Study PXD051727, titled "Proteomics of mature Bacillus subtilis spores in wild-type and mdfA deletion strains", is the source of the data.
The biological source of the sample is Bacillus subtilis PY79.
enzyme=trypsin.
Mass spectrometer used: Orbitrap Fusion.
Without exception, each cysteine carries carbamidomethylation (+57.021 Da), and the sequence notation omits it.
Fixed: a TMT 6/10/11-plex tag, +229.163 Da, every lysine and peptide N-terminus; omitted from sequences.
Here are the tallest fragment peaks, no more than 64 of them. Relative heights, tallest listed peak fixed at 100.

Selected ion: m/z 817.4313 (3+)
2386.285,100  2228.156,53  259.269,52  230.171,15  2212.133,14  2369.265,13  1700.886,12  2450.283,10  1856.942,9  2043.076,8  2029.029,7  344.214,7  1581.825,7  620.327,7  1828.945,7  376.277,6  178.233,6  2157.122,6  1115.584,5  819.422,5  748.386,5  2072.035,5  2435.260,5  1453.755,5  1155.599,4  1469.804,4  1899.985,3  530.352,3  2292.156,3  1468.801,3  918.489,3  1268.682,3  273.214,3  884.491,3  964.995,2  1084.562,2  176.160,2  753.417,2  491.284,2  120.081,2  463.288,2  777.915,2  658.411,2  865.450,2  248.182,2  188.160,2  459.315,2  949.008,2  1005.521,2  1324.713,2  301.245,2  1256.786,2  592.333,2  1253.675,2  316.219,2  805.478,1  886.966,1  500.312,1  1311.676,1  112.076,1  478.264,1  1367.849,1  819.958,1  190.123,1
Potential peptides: unknown
Neutral mass: 2449.272 Da